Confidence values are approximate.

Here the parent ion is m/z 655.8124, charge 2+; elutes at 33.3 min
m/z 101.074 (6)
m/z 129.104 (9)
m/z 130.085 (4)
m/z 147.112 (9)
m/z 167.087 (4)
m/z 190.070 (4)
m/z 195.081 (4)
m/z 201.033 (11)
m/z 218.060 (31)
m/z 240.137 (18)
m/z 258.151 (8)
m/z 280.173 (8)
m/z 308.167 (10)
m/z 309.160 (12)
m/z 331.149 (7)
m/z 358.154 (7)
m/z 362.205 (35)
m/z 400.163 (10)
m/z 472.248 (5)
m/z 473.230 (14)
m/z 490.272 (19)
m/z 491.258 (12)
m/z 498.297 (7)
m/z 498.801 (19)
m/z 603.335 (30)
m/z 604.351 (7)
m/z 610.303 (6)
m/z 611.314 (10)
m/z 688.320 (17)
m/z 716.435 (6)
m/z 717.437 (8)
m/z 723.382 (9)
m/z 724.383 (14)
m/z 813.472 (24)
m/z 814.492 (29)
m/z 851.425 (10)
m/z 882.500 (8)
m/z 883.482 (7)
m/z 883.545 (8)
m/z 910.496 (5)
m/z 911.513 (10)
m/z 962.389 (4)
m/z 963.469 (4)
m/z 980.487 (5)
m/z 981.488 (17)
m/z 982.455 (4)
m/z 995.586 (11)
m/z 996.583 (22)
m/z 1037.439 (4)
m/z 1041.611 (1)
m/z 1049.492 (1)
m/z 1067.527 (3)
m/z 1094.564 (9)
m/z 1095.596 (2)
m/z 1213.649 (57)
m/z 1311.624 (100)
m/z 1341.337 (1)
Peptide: GC[+57.0215]LS[+79.9663]PLLQSQK, probability 0.99
Modified residues: carbamidomethylation on C2 and phosphorylation on S4; Calculated mass: 1309.6101 Da; Measured neutral mass: 1309.610 Da
Ions assigned: 362.205 y3, 218.060 b2, 603.335 y5, 813.472 y7, 490.272 y4, 473.230 y4-NH3, 995.586 y9-H3PO4, 400.163 b4-H3PO4, 147.112 y1, 129.104 y1-H2O, 723.382 b7-H3PO4, 882.500 y8-H3PO4, 331.149 b3, 498.297 y9-H3PO4++, 610.303 b6-H3PO4, 716.435 y6, 472.248 y4-H2O, 980.487 y8, 130.085 y1-NH3, 963.469 y8-NH3

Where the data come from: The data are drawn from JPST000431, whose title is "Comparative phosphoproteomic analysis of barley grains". Protease: trypsin. Measurements were performed with TripleTOF 5600 as the instrument.